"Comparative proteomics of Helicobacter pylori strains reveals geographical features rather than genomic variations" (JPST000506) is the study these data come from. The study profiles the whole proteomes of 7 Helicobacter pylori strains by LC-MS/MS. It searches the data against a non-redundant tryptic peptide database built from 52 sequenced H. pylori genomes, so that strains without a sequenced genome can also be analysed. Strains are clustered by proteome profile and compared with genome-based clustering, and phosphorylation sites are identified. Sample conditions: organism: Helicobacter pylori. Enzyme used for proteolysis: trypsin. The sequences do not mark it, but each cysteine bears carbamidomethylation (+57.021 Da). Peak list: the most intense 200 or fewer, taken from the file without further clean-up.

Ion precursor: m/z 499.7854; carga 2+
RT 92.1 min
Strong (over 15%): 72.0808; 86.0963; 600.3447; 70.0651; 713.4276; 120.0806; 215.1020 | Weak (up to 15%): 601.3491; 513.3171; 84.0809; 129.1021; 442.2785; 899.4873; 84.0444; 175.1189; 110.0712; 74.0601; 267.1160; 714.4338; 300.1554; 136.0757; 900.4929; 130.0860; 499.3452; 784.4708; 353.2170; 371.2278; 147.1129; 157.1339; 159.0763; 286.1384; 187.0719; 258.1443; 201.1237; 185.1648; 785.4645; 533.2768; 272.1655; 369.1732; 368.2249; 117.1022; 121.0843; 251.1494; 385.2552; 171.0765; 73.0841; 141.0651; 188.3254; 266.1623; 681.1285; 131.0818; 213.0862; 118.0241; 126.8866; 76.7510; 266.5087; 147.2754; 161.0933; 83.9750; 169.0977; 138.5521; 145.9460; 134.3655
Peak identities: y1+ +R (175.12), y3+ +PI (385.26), y4+ +G (442.28), y5+ +A (513.32), y6+ +S (600.34), y7+ +L (713.43), y8+ +A (784.47), y9+ +N(+0.98) (899.49), b2+ +VN(+0.98) (215.10), b3+ +A (286.14), y3-NH3+ (368.22), a3+ (258.14), int(SA-CO) (131.08), int(SA-H2O) (141.07), int(SA) (159.08), int(N(+0.98)A) (187.07), int(LS) (201.12), int(N(+0.98)AL) (300.16), Imm-P (70.07), Imm-V (72.08), Imm-L/I (86.10), Imm-V 13C (73.08), y6+ 13C (601.35), y7+ 13C (714.43), y9+ 13C (900.49)
Sequence: VN(+0.98)ALSAGPIR
Certainty: confident, 99%
PTMs: deamidation on N2
Formula: C43H75N13O14
Theoretical neutral mass: 997.5556 Da
Protein match: Enoyl-[acyl-carrier-protein] reductase [NADH] FabI (fabI, O24990)
Order taken from the database: P8-I9